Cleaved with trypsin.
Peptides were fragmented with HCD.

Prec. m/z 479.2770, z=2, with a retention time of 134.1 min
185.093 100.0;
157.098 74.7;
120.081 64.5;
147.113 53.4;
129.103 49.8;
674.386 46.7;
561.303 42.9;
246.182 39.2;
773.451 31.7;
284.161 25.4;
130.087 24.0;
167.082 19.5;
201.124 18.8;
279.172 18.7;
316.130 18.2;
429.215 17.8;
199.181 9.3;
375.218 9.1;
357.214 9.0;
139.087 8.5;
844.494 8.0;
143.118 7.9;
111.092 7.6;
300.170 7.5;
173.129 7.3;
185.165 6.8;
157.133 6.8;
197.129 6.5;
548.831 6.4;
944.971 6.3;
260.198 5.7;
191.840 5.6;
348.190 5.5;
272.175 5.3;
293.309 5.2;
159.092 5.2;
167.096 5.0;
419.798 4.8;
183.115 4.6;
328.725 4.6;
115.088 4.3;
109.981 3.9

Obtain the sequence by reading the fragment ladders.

A precursor at m/z 479.2770 with charge 2+ means a neutral mass of 956.539 Da.

The y ladder begins at 19.018 (water plus a proton) and is read from the C-terminus:
y1 147.113: +128.095 = K
y2 246.182: +99.069 = V
y4 561.303: +315.121 = a gap that could be E + W
y5 674.386: +113.083 = L/I
y6 773.451: +99.065 = V
y7 844.494: +71.043 = A
Beyond the last y ion, up to the whole peptide (MH+): 113.05 = A with the terminal +42.01

The b series goes from the N-terminus, and its starting value is a proton (1.007):
b2 185.093: +184.086 = a gap that could be P + S
b3 284.161: +99.068 = V

Reading, N- to C-terminus: (+42.01)-AAVL{315.121}VK (unresolved stretches are given as masses). L = Leu or Ile.

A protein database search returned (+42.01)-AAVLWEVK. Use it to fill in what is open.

The gap of 315.121 is WE, calculated 315.122.
The peptide's calculated mass is 956.533 Da.

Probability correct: 0.99
Interpreted peaks: b2 at 185.093, a2 at 157.098, y1 at 147.113, y1-H2O at 129.103, y5 at 674.386, y4 at 561.303, y2 at 246.182, y6 at 773.451, b3 at 284.161, y1-NH3 at 130.087, b2-H2O at 167.082, WE internal at 316.130, LWE internal at 429.215, y3-H2O at 357.214, y7 at 844.494, LW internal at 300.170, LW-CO internal at 272.175, imm. W at 159.092